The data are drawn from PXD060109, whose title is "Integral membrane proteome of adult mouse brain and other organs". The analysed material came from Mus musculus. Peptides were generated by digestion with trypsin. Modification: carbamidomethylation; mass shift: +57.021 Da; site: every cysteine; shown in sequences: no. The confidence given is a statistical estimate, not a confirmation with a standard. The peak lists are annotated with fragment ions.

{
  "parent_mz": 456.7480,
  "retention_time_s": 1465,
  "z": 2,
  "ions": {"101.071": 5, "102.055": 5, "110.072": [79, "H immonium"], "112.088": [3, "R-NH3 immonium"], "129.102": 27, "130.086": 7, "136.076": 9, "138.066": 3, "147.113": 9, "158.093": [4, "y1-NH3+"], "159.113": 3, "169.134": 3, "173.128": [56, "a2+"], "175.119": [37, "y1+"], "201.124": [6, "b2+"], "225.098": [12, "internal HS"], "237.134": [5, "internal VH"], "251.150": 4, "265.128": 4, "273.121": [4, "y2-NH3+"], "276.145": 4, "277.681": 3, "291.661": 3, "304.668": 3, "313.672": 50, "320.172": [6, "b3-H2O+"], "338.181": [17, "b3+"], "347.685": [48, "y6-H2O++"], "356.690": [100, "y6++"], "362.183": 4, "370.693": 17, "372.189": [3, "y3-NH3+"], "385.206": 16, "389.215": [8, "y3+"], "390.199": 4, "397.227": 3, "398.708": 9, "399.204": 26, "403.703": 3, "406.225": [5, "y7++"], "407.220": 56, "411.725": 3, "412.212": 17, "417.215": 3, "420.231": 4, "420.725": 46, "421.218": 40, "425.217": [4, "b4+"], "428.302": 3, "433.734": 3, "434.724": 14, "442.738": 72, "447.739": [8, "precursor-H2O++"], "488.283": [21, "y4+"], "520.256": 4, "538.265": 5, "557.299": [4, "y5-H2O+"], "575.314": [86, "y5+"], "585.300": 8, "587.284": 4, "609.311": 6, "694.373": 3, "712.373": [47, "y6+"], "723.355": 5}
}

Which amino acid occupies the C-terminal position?
Arginine, i.e. R.

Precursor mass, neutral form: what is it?
911.481 Da, where the mass equals 2 times (m/z − 1.00728).

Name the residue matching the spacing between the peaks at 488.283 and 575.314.
The step is 87.031; serine (S) has residue mass 87.032 and matches it.

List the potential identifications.
TVHSVVDR - 99%

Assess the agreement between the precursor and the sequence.
Referenced to the computed m/z of 456.7485, the error is -1.1 ppm.